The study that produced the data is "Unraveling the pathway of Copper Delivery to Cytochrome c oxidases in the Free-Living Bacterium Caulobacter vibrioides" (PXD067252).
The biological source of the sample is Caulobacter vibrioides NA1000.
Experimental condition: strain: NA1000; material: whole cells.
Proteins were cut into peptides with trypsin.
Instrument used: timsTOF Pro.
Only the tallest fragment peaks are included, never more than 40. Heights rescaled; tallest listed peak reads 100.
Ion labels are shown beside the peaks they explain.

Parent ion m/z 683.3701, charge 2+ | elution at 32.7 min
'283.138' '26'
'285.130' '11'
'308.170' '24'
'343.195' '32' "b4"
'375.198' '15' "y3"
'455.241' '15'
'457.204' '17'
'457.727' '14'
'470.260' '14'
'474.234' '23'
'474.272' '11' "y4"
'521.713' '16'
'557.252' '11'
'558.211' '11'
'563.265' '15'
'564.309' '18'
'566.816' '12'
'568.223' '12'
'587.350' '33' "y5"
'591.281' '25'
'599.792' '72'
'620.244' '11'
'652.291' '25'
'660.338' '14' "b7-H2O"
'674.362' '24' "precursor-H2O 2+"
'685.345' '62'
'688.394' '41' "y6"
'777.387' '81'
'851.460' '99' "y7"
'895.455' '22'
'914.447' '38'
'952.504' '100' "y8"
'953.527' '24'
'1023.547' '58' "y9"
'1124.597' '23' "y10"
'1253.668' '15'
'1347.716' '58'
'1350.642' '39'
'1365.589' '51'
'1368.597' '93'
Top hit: IGATATYTLVAER (confidence 99%)
PTMs: none; Precursor mass error: -3.2 ppm; Share of listed intensity explained: 35%; Backbone bonds with an ion: 8 of 12; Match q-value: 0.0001